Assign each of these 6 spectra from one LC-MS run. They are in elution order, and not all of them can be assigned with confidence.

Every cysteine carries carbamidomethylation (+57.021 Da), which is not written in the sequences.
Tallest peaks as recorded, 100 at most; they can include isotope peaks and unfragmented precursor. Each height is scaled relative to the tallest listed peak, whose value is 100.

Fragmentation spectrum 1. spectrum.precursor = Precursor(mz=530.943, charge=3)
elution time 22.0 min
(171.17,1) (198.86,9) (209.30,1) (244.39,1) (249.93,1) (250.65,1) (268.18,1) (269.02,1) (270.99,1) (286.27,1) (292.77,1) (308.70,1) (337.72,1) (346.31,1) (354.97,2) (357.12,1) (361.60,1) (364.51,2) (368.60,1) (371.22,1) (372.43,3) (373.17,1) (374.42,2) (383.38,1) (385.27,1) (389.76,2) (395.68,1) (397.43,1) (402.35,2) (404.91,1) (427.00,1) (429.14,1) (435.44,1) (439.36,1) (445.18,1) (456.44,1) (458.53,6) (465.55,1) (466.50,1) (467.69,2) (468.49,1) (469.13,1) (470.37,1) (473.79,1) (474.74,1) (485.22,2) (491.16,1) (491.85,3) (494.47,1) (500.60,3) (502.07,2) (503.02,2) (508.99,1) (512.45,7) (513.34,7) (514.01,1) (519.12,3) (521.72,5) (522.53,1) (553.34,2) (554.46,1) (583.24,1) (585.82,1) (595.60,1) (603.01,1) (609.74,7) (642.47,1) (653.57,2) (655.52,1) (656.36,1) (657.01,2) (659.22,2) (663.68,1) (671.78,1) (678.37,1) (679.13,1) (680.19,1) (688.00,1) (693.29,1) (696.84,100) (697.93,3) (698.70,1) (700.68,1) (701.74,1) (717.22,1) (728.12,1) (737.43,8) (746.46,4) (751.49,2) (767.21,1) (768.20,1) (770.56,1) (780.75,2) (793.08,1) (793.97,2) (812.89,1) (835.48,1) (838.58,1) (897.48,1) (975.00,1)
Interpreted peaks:
y13^2	696.84
b2	198.86
y14-H2O^2	737.43
y14^2	746.46
b13-H2O^2	657.01
y10^2	553.34
Candidate peptides:
* VVSSITSHS[+27.9949]AGYLNK - tentative
* VVSSITS[+27.9949]HSAGYLNK - speculative
* VVSSIT[+27.9949]SHSAGYLNK - speculative
Same sequence; the site is what is uncertain.

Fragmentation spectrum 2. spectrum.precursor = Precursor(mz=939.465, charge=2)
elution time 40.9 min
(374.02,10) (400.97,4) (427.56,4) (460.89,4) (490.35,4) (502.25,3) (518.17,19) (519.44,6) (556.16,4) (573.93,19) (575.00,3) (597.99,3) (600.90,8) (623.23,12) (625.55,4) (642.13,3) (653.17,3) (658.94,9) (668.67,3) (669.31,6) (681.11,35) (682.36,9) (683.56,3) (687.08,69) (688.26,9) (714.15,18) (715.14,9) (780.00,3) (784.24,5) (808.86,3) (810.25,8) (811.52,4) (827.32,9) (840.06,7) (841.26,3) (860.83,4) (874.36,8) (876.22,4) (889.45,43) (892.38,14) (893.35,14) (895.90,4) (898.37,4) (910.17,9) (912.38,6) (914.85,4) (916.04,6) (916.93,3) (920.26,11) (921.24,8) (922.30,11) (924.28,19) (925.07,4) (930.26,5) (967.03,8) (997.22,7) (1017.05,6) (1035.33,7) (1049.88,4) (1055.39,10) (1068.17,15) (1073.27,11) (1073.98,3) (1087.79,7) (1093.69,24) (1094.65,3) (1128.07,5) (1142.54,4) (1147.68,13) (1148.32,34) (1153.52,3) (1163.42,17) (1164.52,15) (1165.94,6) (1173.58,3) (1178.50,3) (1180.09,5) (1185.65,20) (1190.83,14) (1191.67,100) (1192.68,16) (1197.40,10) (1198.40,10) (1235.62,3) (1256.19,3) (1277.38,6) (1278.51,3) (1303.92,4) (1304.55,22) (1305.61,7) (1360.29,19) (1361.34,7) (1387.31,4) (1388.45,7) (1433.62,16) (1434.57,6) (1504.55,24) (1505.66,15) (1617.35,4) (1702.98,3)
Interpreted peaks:
y11	1191.67
b6	687.08
y5	681.11
y14	1504.55
y12	1304.55
b5	573.93
b13	1360.29
y4	518.17
y13	1433.62
y11 M+1	1192.68
y14 M+1	1505.66
b11	1068.17
b9-H2O	922.30
y8-H2O	920.26
b3	374.02
b12	1197.40
b12 M+1	1198.40
b6 M+1	688.26
y6	810.25
b10	997.22
b13 M+1	1361.34
y12 M+1	1305.61
a9	912.38
y13 M+1	1434.57
b6-H2O	669.31
b7	784.24
parent-H2O^2	930.26
b5-H2O	556.16
b5 M+1	575.00
Candidate peptides:
* M[+15.9949]LIAELPGVGAEYPMS[+27.9949]R - fair

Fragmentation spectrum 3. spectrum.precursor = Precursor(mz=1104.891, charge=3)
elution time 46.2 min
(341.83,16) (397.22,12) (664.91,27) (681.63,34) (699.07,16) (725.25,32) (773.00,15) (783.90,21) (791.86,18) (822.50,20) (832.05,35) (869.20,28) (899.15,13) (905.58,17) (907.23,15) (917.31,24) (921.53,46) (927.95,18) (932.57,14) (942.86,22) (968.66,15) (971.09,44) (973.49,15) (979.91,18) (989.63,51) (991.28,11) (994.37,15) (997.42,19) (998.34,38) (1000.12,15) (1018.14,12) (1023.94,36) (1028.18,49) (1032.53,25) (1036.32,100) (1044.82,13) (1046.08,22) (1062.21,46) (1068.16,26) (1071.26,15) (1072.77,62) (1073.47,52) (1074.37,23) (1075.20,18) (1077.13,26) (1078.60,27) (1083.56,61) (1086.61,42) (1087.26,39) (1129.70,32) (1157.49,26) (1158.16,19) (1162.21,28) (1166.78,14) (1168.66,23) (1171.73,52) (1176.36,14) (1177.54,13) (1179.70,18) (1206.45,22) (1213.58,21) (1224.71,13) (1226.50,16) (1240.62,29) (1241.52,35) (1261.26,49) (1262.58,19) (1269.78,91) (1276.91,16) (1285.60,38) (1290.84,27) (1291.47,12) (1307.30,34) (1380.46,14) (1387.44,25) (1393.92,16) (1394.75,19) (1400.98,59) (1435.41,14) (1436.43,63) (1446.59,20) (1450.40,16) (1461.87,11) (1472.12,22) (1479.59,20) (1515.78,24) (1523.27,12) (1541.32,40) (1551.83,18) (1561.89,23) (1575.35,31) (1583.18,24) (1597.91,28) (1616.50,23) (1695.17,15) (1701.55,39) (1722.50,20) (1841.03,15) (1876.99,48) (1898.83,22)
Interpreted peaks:
b20^2	1036.32
b25-H2O^2	1269.78
y28^2	1436.43
y20^2	1072.77
y10	1083.56
b23^2	1171.73
y12	1241.52
b26^2	1307.30
y21^2	1129.70
y31-H2O^2 or b16-H2O	1597.91
y8	869.20
b27^2	1387.44
y22^2	1158.16
b10	997.42
b19^2	979.91
y15^2	791.86
b29-H2O^2	1450.40
y6	699.07
b13	1224.71
y19^2	1044.82
Candidate peptides:
* VLINSPSSQAGIGDLYNNNIASLTLGCGSYGR isolated at M+1 - fair
* VLIN[+0.9840]SPSSQAGIGDLYNNNIASLTLGCGSYGR - speculative
* VLINSPSSQ[+0.9840]AGIGDLYNNNIASLTLGCGSYGR - speculative
Species: Trichococcus patagoniensis

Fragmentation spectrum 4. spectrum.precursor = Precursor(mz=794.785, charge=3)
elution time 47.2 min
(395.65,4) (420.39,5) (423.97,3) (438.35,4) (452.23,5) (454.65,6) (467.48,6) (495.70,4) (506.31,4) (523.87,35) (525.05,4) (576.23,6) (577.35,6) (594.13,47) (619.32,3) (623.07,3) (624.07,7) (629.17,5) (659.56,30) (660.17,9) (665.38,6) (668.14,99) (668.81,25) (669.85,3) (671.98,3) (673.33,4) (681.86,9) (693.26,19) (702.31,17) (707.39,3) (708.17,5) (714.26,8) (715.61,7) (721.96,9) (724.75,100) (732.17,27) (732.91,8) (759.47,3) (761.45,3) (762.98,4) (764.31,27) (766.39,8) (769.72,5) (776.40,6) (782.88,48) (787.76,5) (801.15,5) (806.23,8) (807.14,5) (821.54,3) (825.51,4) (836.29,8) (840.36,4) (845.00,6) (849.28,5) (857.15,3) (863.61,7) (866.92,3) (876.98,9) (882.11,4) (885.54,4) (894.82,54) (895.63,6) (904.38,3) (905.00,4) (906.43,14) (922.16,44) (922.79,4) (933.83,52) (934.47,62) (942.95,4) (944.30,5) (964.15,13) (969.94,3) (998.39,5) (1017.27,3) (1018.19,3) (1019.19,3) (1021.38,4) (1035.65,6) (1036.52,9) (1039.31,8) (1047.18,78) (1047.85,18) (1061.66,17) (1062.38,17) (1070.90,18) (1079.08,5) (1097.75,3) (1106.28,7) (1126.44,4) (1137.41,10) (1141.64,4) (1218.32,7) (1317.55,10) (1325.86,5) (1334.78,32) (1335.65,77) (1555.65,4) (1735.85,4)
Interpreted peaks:
y13^2	724.75
y12^2	668.14
y12	1335.65
b11	934.47
y17^2	894.82
b7	594.13
y8	922.16
b12^2	523.87
b9	764.31
b8	693.26
y21^2	1070.90
y21-H2O^2 or y21-NH3^2	1062.38
a11	906.43
y19-H2O^2	964.15
y12-H2O	1317.55
y10	1137.41
b16-H2O^2	721.96
y9	1036.52
b7-H2O	576.23
b10	821.54
y8-H2O	904.38
Candidate peptides:
* VAAPVGVVAGIIPTTNPT[+27.9949]STTIFK - tentative
* VAAPVGVVAGIIPTTNPTS[+27.9949]TTIFK - speculative
* VAAPVGVVAGIIPTTNPTST[+27.9949]TIFK - speculative
* VAAPVGVVAGIIPTTNPTSTT[+27.9949]IFK - speculative
Same sequence; the site is what is uncertain.
Species: Trichococcus patagoniensis

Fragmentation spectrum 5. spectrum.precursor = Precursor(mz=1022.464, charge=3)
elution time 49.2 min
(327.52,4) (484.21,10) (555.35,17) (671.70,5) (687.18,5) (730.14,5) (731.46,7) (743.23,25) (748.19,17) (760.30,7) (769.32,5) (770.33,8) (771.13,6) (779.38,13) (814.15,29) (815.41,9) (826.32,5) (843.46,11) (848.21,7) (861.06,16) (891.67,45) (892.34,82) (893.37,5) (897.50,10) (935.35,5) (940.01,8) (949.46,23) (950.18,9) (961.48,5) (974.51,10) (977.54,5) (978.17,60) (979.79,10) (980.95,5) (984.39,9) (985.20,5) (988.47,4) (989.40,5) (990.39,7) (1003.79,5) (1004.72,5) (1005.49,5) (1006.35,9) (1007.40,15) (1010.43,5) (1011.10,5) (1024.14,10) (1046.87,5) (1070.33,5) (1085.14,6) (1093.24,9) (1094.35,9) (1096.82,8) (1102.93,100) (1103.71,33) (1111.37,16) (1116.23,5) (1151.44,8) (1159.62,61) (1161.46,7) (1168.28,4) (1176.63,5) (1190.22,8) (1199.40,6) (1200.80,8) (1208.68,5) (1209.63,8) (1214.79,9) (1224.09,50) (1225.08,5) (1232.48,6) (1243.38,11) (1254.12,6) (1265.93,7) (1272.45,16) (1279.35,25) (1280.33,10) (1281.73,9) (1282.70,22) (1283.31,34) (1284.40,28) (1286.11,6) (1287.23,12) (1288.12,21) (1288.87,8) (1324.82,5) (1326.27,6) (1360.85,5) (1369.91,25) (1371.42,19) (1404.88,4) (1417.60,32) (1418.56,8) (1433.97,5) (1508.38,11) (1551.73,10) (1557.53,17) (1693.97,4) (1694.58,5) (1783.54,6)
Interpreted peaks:
y20^2	1102.93
y16^2	892.34
y21^2	1159.62
y18^2	978.17
y22^2	1224.09
b11	1283.31
b25^2	1417.60
y8	814.15
b11 M+1	1284.40
y7	743.23
y24^2	1369.91
y17^2	949.46
b23-H2O^2	1282.70
y23^2	1288.12
y13	1371.42
y14	1557.53
b6	748.19
y5	555.35
b9	1111.37
y12	1272.45
b7	861.06
b8-NH3	1007.40
y14^2	779.38
y15^2	843.46
b13	1508.38
y4	484.21
b15^2	897.50
b9-H2O	1093.24
b8-H2O	1006.35
b10-NH3	1151.44
y14-H2O^2	770.33
b14	1694.58
y25^2	1433.97
b10	1168.28
Candidate peptides:
* TPEYQELYSGDPQWVTES[+27.9949]IAGMAHDGR - tentative
* TPEYQELYSGDPQWVT[+27.9949]ESIAGMAHDGR - tentative
Same sequence; the site is what is uncertain.
Species: Trichococcus patagoniensis

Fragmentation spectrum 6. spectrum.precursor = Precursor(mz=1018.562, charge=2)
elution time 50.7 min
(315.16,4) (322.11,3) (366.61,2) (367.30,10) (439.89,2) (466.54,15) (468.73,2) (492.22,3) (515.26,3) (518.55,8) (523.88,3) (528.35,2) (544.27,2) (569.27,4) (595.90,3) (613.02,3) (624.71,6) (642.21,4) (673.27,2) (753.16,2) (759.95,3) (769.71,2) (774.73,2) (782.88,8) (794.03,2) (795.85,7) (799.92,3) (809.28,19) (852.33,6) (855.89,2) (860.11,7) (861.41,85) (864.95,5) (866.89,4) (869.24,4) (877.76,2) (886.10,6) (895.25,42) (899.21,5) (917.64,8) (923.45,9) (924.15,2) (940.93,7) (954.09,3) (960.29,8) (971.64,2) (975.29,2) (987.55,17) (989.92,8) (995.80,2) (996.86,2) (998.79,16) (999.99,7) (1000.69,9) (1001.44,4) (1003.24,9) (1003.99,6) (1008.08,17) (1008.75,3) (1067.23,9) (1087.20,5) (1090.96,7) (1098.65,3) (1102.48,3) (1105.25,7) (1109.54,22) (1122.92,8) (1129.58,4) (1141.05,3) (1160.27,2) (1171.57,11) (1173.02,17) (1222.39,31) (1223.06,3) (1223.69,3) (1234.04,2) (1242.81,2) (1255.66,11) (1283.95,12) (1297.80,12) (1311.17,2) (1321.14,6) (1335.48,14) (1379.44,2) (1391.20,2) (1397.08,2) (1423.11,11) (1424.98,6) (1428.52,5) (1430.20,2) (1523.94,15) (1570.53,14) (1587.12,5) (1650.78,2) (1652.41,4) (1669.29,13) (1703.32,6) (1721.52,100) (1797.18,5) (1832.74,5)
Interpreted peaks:
y16	1721.52
y16^2	861.41
y8	895.25
y11	1222.39
y10	1109.54
y9	1008.08
y14	1523.94
b15	1570.53
y12	1335.48
y3	367.30
y17^2	917.64
b17	1832.74
b3	315.16
y7	794.03
Candidate peptides:
* NSIPTTSILTITS[+27.9949]NVVYGK - fair
* NSIPTTSILTIT[+27.9949]SNVVYGK - speculative
Same sequence; the site is what is uncertain.
Species: Trichococcus patagoniensis

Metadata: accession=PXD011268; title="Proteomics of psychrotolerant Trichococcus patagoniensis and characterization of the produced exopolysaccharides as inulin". The sample was prepared from Trichococcus patagoniensis. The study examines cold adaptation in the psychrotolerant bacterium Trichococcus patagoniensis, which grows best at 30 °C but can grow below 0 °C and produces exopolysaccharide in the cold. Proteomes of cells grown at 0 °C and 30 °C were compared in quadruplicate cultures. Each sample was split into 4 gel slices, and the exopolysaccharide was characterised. Recorded for this sample: strain: DSM 18806T; material: cells; treatment: growth at 30 °C; extract: French press lysate, in-gel tryptic digest; fraction: gel slice a. Digestion enzyme: trypsin. Precursors were fragmented using CID; instrument: LTQ Orbitrap. The fragment scans are low resolution (about ±0.5 m/z).